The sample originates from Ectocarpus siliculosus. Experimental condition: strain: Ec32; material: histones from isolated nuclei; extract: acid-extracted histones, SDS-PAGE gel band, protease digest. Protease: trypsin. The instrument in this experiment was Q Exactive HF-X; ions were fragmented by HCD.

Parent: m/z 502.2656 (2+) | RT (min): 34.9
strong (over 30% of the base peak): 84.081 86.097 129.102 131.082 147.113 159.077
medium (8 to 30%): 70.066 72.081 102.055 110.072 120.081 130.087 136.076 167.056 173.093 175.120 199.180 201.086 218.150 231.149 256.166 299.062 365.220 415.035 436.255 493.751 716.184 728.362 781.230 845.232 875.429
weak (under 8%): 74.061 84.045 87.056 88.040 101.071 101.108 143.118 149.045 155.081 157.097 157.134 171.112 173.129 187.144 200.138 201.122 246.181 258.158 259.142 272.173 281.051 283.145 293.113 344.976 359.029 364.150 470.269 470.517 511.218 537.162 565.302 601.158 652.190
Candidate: KFYEAFAK (near certain)
Modified residues: none; Molecular formula: C50H70N10O12; Calculated mass: 1002.5175 Da; Backbone bonds with an ion: 7 of 7; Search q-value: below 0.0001; Protein: Heat shock protein 90 (HSP2, D7FJU9); Location: 419-426; Species: Ectocarpus siliculosus; Measured neutral mass: 1002.517 Da; Stretches of unproven order: none
Fragment matches:
Imm-E-H2O	84.045
Imm-K-NH3	84.081
a1	101.108
Imm-E	102.055
Imm-F	120.081
y1-H2O	129.102
y1-NH3	130.087
Imm-Y	136.076
y1	147.113
y2-H2O	200.138
y2-NH3	201.122
y2	218.150
b2-H2O	258.158
b2-NH3	259.142
int YEA	364.150
y3	365.220
y4	436.255
prec-NH3^2	493.751
int FYEA	511.218
y5	565.302
y6	728.362
y7	875.429